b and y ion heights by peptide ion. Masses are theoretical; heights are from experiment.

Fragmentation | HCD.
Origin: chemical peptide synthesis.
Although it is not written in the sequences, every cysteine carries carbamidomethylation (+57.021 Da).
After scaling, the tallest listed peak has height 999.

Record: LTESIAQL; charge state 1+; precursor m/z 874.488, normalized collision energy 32
215.139 [666] b2
260.160 [416] y2
331.198 [270] y3
344.182 [312] b3
431.214 [999] b4
615.335 [187] b6
743.393 [250] b7

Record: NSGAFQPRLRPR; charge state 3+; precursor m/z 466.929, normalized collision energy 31
175.119 [20] y1
202.082 [140] b2
259.104 [30] b3
272.172 [30] y2
397.759 [60] y6^2+
461.788 [60] y7^2+
535.323 [250] y8^2+
570.841 [250] y9^2+
599.352 [999] y10^2+
642.868 [609] y11^2+

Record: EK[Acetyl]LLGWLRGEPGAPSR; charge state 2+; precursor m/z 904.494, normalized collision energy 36
175.119 [350] y1
262.151 [20] y2
300.155 [569] b2
359.204 [190] y3
413.239 [300] b3
430.241 [40] y4
463.744 [20] y9^2+
487.262 [10] y5
526.324 [20] b4
583.345 [20] b5
584.315 [999] y6
641.836 [70] y12^2+
698.378 [40] y13^2+
713.358 [40] y7
754.920 [20] y14^2+
769.424 [20] b6
770.379 [230] y8
839.973 [100] y15^2+
1038.609 [60] b8
1095.631 [50] b9
1224.674 [290] b10
1378.748 [190] b12
1449.785 [130] b13
1633.870 [20] b15

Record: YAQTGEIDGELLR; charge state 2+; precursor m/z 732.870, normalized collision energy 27
175.119 [120] y1
235.108 [340] b2
288.203 [90] y2
363.166 [360] b3
401.287 [130] y3
464.214 [190] b4
521.235 [50] b5
530.330 [30] y4
551.791 [30] y10^2+
587.351 [400] y5
615.820 [290] y11^2+
650.278 [100] b6
651.338 [50] y12^2+
702.378 [679] y6
763.362 [40] b7
815.462 [549] y7
878.389 [20] b8
944.505 [250] y8
1001.526 [929] y9
1102.574 [999] y10
1230.632 [140] y11
1301.670 [50] y12

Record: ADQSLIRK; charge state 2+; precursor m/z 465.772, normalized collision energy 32
147.113 [40] y1
187.071 [280] b2
265.195 [20] y4^2+
303.214 [200] y2
315.130 [80] b3
372.740 [180] y6^2+
402.162 [40] b4
416.298 [290] y3
430.253 [300] y7^2+
529.382 [390] y4
616.414 [999] y5
744.473 [420] y6
784.431 [40] b7
859.500 [120] y7

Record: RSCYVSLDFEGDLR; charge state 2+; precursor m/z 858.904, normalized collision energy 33
175.119 [454] y1
288.203 [999] y2
736.362 [182] y6
851.389 [182] y7
981.446 [272] b8
1429.605 [454] b12

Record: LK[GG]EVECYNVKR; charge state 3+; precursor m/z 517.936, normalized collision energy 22
175.119 [30] y1
258.666 [20] y4^2+
303.214 [50] y2
340.198 [40] y5^2+
356.229 [190] b2
357.195 [40] b5^2+
402.282 [50] y3
420.213 [160] y6^2+
437.210 [40] b6^2+
484.735 [80] y7^2+
485.272 [50] b3
516.325 [140] y4
534.269 [230] y8^2+
584.340 [40] b4
598.790 [999] y9^2+
625.298 [20] b9^2+
679.389 [100] y5
713.383 [80] b5
719.859 [420] y10^2+
839.419 [50] y6
873.413 [80] b6
968.462 [20] y7
1036.477 [30] b7

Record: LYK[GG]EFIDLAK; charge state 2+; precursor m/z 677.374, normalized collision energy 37
147.113 [789] y1
218.150 [739] y2
277.155 [160] b2
331.234 [669] y3
446.261 [679] y4
519.293 [549] b3
539.301 [140] y8^2+
559.345 [380] y5
620.832 [120] y9^2+
648.335 [80] b4
706.413 [769] y6
795.404 [190] b5
835.456 [999] y7
1023.515 [140] b7
1077.594 [769] y8
1240.657 [100] y9

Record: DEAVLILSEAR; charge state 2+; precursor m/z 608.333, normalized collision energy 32
175.119 [90] y1
245.077 [769] b2
246.156 [170] y2
316.114 [999] b3
375.199 [60] y3
415.182 [320] b4
462.231 [280] y4
528.266 [140] b5
575.315 [529] y5
641.350 [40] b6
688.399 [599] y6
801.483 [969] y7
900.551 [220] y8
971.588 [160] y9

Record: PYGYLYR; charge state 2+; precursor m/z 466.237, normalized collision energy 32
175.119 [130] y1
261.123 [80] b2
318.145 [40] b3
338.182 [50] y2
451.266 [60] y3
614.330 [70] y4
671.351 [999] y5
834.414 [919] y6

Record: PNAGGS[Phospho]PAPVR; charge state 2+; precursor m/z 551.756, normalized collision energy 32
175.119 [150] y1
212.103 [819] b2
274.187 [20] y2
283.140 [300] b3
340.162 [60] b4
371.240 [330] y3
442.277 [40] y4
446.208 [60] y9^2+
539.330 [999] y5
706.328 [90] y6
763.350 [40] y7
820.371 [280] y8
891.408 [430] y9
1005.451 [250] y10

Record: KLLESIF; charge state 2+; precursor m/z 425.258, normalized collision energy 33
166.086 [999] y1
242.186 [40] b2
355.270 [70] b3
484.313 [60] b4
571.345 [180] b5
684.429 [110] b6

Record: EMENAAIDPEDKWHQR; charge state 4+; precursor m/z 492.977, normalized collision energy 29
175.119 [20] y1
261.090 [10] b2
303.178 [40] y2
365.849 [250] y8^3+
377.709 [20] y5^2+
404.191 [30] y9^3+
435.222 [70] y6^2+
440.236 [80] y3
441.886 [10] y10^3+
465.565 [10] y11^3+
499.744 [60] y7^2+
504.176 [20] b4
548.270 [999] y8^2+
575.213 [80] b5
605.784 [300] y9^2+
626.316 [80] y4
646.250 [60] b6
662.326 [180] y10^2+
697.844 [90] y11^2+
733.363 [30] y12^2+
754.411 [50] y5
869.438 [50] y6
998.480 [20] y7
1095.533 [20] y8

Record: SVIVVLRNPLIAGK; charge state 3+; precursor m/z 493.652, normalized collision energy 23
187.108 [270] b2
275.171 [20] y3
299.700 [10] y6^2+
300.192 [80] b3
388.255 [20] y4
399.260 [30] b4
434.772 [20] y8^2+
491.314 [70] y9^2+
540.848 [250] y10^2+
590.382 [420] y11^2+
638.411 [10] b12^2+
646.924 [999] y12^2+